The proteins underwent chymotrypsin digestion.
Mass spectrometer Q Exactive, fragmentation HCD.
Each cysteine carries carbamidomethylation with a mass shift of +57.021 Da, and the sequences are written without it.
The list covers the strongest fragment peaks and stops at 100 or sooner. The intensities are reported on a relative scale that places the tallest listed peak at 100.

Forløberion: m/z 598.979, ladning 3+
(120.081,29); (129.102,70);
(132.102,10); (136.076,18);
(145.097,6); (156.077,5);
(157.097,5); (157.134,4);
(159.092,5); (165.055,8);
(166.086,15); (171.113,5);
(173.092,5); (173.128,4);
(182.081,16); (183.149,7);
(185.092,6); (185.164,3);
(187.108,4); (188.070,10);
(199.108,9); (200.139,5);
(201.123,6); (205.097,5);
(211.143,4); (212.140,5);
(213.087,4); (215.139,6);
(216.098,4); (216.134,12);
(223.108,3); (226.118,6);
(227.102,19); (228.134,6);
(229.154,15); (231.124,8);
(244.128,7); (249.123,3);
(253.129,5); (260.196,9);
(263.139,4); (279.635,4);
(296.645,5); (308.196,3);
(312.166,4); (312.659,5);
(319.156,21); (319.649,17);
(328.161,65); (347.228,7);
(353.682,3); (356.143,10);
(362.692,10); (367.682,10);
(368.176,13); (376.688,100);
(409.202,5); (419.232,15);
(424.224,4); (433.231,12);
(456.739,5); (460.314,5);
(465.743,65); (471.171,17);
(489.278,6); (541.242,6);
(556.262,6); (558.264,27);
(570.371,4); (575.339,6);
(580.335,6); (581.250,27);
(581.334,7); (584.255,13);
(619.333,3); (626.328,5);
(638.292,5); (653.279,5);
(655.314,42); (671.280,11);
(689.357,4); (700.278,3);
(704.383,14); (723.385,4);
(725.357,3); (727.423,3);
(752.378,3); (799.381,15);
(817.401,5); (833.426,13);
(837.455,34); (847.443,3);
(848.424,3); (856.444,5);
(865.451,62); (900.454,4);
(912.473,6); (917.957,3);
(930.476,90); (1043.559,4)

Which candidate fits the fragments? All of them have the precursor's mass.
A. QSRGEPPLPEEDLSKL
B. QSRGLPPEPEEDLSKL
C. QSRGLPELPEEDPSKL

A, i.e. QSRGEPPLPEEDLSKL. Matched b and y ions by option: 19 for A, 12 for B and 6 for C.

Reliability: 99%
Explained peaks: y1 132.102, y2 260.196, y3 347.228, y4 460.314, y5 575.339, y6 704.383, y7 833.426, y8 930.476, y8²⁺ 465.743, y9 1043.559, y11²⁺ 619.333, b2 216.098, b5 558.264, b5²⁺ 279.635, b6 655.314, b6²⁺ 328.161, b7²⁺ 376.688, b8 865.451, b8²⁺ 433.231, y8-H2O 912.473, y8-H2O²⁺ 456.739, b5-NH3 541.242, b6-NH3 638.292, b6-H2O²⁺ 319.156, b6-NH3²⁺ 319.649, b7-H2O²⁺ 367.682, b7-NH3²⁺ 368.176, b8-H2O 847.443, b8-NH3 848.424, b8-H2O²⁺ 424.224, a8 837.455, int(LS-CO) 173.128, int(PL-CO) 183.149, int(EP-CO) 199.108, int(LS) 201.123, int(PL) 211.143, int(SK) 216.134, int(EP) 227.102, int(PPL) 308.196, int(PEE) 356.143, int(PEED) 471.171, int(PEEDL) 584.255